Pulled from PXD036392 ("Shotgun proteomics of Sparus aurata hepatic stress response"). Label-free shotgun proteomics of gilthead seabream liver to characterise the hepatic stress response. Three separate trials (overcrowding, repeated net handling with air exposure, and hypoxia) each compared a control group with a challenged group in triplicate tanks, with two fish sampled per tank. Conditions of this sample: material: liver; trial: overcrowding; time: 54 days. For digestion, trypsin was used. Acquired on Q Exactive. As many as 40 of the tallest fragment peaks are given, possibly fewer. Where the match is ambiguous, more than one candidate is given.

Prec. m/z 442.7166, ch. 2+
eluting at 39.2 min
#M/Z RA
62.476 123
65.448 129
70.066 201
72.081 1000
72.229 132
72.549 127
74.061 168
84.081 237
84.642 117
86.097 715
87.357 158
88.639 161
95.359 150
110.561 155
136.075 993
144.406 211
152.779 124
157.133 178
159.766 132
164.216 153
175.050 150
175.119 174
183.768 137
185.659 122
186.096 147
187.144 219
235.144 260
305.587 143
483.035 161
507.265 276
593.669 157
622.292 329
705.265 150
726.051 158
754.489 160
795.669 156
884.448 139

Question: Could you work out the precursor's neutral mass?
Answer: The expression (m/z − 1.00728) × 2 evaluates to 883.419 Da.

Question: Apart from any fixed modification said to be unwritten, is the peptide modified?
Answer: No modifications to list.

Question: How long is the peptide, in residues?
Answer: Number of residues: 7.

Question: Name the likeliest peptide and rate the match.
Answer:
1. VYDFNAR: 95%

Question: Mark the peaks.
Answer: 72.081 is immonium V; 136.075 is immonium Y; 175.119 is y1; 235.144 is a2; 507.265 is y4; 622.292 is y5

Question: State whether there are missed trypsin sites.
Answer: None present.

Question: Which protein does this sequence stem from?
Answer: L-2-hydroxyglutarate dehydrogenase, mitochondrial (L2HGDH, A0A671X3U8), residues 349 to 355.